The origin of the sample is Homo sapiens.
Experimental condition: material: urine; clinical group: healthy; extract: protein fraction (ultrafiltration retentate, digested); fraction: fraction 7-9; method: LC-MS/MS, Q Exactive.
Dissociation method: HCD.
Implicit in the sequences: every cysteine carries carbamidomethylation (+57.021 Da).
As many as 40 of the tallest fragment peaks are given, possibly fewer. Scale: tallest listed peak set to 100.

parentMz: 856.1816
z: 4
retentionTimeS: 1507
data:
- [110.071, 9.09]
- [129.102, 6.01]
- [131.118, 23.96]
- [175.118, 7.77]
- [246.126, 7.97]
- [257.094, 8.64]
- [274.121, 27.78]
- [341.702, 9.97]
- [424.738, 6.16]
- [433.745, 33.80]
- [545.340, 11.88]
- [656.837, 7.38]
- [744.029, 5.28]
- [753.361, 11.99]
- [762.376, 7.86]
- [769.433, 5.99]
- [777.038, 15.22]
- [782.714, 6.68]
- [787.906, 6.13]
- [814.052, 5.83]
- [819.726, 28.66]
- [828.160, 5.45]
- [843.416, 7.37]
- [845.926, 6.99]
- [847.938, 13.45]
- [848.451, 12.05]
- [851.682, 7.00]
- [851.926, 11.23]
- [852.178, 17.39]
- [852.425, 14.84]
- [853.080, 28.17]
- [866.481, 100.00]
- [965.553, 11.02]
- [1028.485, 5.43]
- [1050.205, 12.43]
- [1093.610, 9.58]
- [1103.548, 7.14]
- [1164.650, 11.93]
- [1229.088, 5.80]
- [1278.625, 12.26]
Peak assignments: y1 at 175.118 | y5 at 545.340 | y6++ at 341.702 | y7 at 769.433 | y8 at 866.481 | y8++ at 433.745 | y9 at 965.553 | y10 at 1093.610 | y11 at 1164.650 | y14++ at 787.906 | y27+++ at 1050.205 | y28+++ at 1103.548 | b2 at 274.121 | b11++ at 656.837 | b18+++ at 753.361 | b19+++ at 777.038 | b20++ at 1229.088 | b20+++ at 819.726 | b21++ at 1278.625 | y8-H2O++ at 424.738 | a2 at 246.126 | parent-H2O++++ at 851.682 | parent-NH3++++ at 851.926 | immonium H at 110.071 | parent-NH3++++ isotope at 852.178 | parent-NH3++++ 2nd isotope at 852.425
Proposed peptide: LCLDNTRKPVDEYKDCHLAQVPSHTVVAR
Match confidence: 0.90
Monoisotopic mass: 3420.7031 Da; Precursor error: -1.7 ppm; Matched intensity: 74%; Protein match: Serotransferrin (TF, P02787); Location: 245-273; Taxon: Homo sapiens; Neutral mass: 3420.697 Da